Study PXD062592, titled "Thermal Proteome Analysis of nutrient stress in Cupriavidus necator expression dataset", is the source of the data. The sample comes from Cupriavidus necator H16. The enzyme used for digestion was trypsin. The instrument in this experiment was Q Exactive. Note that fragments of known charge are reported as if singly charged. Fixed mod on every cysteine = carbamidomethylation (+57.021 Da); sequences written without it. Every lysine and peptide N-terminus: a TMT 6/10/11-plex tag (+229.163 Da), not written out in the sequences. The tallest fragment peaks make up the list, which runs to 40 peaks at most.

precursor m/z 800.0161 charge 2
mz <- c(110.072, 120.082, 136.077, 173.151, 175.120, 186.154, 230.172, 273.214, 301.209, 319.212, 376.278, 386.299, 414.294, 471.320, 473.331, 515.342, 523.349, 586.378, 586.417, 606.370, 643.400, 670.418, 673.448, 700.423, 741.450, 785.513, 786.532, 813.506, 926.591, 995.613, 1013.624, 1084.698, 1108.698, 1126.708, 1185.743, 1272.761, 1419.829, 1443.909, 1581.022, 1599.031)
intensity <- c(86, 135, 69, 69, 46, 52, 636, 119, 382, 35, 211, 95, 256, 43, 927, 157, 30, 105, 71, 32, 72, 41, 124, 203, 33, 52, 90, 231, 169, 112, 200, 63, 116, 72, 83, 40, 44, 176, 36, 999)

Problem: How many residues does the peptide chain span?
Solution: It has 12 residues.

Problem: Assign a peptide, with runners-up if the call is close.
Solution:
1. AITAGGLLSLPK 99%

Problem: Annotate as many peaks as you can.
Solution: p = 1599.031; y2 = 473.331; intact tag = 230.172; b1 = 301.209; b2 = 414.294; b7 = 813.506; y1 = 376.278; b6 = 700.423; b9 = 1013.624; b8 = 926.591; b3 = 515.342; y4 = 673.448; a1 = 273.214; b10-H2O = 1108.698; b9-H2O = 995.613; b4 = 586.378; a2 = 386.299; y5 = 786.532; y10 = 1185.743; b5 = 643.400; b10 = 1126.708; y3 = 586.417; y9 = 1084.698; a7 = 785.513

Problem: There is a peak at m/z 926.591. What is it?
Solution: m/z 926.591 is due to b8, that is, the first 8 residues (AITAGGLL), charge 1+.